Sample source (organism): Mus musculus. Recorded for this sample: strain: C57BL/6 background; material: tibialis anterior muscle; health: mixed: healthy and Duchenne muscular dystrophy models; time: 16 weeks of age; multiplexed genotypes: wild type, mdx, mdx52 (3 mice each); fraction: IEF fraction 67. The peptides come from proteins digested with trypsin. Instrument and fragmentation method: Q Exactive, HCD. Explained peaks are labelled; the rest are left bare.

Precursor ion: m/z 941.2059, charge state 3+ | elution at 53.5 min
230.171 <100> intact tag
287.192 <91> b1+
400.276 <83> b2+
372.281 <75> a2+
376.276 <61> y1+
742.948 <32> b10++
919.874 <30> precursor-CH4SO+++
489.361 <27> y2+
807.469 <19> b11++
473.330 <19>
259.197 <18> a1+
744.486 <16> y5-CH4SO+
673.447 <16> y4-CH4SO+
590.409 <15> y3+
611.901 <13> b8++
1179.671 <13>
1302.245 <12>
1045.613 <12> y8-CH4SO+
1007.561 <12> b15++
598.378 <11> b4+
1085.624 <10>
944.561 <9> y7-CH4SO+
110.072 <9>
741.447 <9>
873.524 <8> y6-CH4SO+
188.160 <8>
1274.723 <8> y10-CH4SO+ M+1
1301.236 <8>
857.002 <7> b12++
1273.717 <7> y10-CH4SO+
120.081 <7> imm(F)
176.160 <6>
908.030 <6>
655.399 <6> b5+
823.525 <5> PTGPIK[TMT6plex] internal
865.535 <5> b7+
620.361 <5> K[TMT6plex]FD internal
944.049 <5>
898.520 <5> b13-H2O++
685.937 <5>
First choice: [TMT6plex]-GIPTGPIK[TMT6plex]FDEVTAEAM[Oxidation]TLK[TMT6plex]
Match confidence: very strong, 99%
Mods: a TMT 6/10/11-plex tag on the N-terminus, a TMT 6/10/11-plex tag on K8, oxidation on M17 and a TMT 6/10/11-plex tag on K20
Chemical formula: C119[13C]12H216N25[15N]3O37S
Mass error: +1.5 ppm
Cleavages seen: 13 of 19
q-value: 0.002
Protein: Titin (Ttn, A2ASS6)
Taxon: Mus musculus
Measured neutral mass: 2820.596 Da
Peptide ends: one end was not made by the enzyme
Order taken from the database: P3-T4, P6-I7, F9-D10, T13-E15, A16-M17